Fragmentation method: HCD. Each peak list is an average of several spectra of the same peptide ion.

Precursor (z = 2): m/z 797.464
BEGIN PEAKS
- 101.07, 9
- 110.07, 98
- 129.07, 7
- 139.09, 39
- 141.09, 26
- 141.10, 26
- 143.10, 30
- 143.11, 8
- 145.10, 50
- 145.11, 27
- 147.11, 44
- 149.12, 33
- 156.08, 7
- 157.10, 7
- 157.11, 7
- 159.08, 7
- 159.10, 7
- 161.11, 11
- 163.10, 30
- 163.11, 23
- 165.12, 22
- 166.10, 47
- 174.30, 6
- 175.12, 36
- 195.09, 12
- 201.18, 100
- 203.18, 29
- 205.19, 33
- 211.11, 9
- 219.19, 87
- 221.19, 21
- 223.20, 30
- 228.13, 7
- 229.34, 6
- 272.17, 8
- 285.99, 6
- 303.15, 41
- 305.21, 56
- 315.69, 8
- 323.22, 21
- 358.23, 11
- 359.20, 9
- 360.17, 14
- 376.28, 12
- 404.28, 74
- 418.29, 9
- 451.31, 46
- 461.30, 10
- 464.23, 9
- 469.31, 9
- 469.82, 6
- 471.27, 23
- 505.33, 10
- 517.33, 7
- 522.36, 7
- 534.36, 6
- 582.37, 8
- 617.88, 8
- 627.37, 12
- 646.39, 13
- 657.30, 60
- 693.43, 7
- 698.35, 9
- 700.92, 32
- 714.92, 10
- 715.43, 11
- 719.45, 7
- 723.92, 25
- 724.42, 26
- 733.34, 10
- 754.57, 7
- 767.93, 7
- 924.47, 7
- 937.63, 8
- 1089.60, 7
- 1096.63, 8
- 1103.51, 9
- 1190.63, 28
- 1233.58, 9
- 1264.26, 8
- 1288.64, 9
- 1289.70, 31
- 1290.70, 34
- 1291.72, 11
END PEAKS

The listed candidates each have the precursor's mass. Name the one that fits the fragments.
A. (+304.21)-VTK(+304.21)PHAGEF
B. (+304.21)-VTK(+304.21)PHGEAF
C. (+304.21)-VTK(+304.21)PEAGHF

C. How many b and y ions match? 7 for A, 7 for B and 12 for C.

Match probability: 99%
Fragment ions: 110.07 (immonium H), 404.28 (b1), 657.30 (y6), 305.21 (whole tag), 303.15 (y2), 1190.63 (y8), 360.17 (y3), 646.39 (b7²⁺), 376.28 (a1), 715.43 (b8²⁺ M+1), 505.33 (b2), 714.92 (b8²⁺), 937.63 (b3), 617.88 (b6²⁺), 582.37 (b5²⁺), 1089.60 (y7)